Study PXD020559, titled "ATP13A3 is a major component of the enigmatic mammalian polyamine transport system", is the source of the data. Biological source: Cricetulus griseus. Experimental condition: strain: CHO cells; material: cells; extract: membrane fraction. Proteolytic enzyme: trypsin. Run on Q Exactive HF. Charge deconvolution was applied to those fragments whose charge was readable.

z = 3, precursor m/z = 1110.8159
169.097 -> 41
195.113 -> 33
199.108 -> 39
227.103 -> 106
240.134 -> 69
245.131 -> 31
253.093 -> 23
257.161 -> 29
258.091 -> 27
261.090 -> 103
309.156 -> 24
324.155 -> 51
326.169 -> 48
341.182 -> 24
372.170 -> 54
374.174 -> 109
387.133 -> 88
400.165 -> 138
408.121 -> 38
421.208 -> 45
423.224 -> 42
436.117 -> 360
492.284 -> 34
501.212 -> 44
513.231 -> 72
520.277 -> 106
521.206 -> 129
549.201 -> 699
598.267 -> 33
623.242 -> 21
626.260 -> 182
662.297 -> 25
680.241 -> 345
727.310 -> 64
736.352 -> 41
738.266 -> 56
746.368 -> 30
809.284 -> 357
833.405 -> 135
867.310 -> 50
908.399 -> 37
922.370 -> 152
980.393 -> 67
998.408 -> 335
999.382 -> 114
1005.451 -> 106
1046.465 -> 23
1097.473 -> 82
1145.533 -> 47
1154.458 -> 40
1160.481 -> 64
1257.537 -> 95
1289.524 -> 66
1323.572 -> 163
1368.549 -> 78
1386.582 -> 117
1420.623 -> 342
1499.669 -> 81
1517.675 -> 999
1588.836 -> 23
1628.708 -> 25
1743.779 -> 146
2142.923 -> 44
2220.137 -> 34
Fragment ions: 240.134 PAA internal, 324.155 PEP internal, 326.169 PEV internal, 341.182 TPAA internal, 374.174 LME internal, 387.133 C(cam)PE internal, 400.165 PAAC(cam) internal, 421.208 PEPP internal, 423.224 PPEV internal, 513.231 y4, 520.277 PPPEV internal, 623.242 PTDGDH internal, 626.260 PAAC(cam)PE internal, 980.393 y9-H2O, 998.408 y9, 1097.473 y10, 1323.572 y12, 1420.623 y13, 1499.669 y14-H2O, 1517.675 y14, 1628.708 y15-H2O, 1743.779 y16, 2142.923 y20
ID: C(cam)EYLMELM(ox)TPAAC(cam)PEPPPEVPTDGDHDEL via the M+1 peak
Match probability: 85%
Other candidates: C(cam)EYLMELMTP(ox)AAC(cam)PEPPPEVPTDGDHDEL via the M+1 peak (5%)
Same sequence; the site is what is uncertain.
Modified residues: carbamidomethylation on C1, oxidation on M8 and carbamidomethylation on C13
Elemental formula: C141H213N33O52S4
Matched intensity: 45%
Cleavages seen: 8 of 28